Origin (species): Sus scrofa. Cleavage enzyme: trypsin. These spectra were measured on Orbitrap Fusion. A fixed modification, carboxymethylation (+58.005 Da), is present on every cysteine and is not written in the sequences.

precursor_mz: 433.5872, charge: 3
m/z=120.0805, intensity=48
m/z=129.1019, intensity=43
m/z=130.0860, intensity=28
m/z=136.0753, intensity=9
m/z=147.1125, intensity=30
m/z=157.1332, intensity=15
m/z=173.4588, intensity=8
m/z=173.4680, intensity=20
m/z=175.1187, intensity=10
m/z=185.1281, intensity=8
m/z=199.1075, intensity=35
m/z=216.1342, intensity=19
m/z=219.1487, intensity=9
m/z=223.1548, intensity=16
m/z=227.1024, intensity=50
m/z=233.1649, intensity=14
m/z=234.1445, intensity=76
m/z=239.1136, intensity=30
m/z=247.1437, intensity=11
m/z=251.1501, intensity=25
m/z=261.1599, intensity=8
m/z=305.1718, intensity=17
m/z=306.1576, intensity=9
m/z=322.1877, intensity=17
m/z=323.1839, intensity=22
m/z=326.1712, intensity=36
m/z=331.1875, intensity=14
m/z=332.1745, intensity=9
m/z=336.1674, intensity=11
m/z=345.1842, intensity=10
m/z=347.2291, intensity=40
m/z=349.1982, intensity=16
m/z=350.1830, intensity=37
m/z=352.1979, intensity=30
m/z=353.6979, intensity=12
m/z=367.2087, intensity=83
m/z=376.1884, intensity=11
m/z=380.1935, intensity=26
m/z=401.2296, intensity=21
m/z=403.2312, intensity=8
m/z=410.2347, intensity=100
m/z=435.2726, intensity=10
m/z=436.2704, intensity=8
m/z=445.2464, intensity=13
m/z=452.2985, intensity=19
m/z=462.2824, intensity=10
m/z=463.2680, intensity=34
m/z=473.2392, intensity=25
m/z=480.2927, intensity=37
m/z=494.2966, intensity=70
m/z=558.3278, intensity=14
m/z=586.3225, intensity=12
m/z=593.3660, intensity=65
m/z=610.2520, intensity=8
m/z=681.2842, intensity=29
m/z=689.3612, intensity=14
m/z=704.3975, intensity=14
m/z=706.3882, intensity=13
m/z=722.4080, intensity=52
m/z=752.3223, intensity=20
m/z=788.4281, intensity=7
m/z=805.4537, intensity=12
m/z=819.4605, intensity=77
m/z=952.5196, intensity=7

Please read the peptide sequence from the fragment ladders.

Precursor m/z 433.5872, charge 3+, neutral mass 1297.740 Da.

We read the y series from the C-terminus, starting from water plus a proton (19.018):
y1 147.1125: +128.0947 = K
y2 234.1445: +87.0320 = S
y3 347.2291: +113.0846 = L/I
y4 494.2966: +147.0675 = F
y5 593.3660: +99.0694 = V
y6 722.4080: +129.0420 = E
y7 819.4605: +97.0525 = P
The whole peptide (MH+) lies 479.29 above the last y ion, matching unidentified residues

b series from the N-terminal end, starting value H+ (1.007):
b? 367.2087: +366.2014 = unidentified residues
b? 480.2927: +113.0840 = L/I
b? 706.3882: +226.0955 = possibly E + P (order not shown)
b? 805.4537: +99.0655 = V
b? 952.5196: +147.0659 = F
Mass difference, last b ion to MH+ minus H2O: 328.22 = unidentified residues

Putting the steps together: {366.2014}LPEVFLSK. This is not a full sequence. L stands for leucine or isoleucine, which have the same mass.

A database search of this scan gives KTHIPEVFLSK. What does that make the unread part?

KTH weighs 366.202, for the gap of 366.2014.
Its calculated mass is 1297.739 Da, and the precursor gives 1297.740.

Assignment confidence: firm, 99%
Ion assignments:
mz,ion
147.1125,y1
234.1445,y2
347.2291,y3
494.2966,y4
593.3660,y5
722.4080,y6
819.4605,y7
410.2347,y7(2+)
367.2087,b3
480.2927,b4
706.3882,b6
353.6979,b6(2+)
805.4537,b7
403.2312,b7(2+)
952.5196,b8
129.1019,y1-H2O
130.0860,y1-NH3
216.1342,y2-H2O
704.3975,y6-H2O
401.2296,y7-H2O(2+)
349.1982,b3-H2O
350.1830,b3-NH3
462.2824,b4-H2O
463.2680,b4-NH3
689.3612,b6-NH3
345.1842,b6-NH3(2+)
788.4281,b7-NH3
452.2985,a4
199.1075,int PE-CO
219.1487,int VF-CO
223.1548,int HI-CO
227.1024,int PE
233.1649,int FL-CO
239.1136,int TH
247.1437,int VF
251.1501,int HI
261.1599,int FL
326.1712,int PEV
352.1979,int THI
376.1884,int EVF
473.2392,int PEVF
586.3225,int PEVFL
120.0805,Imm-F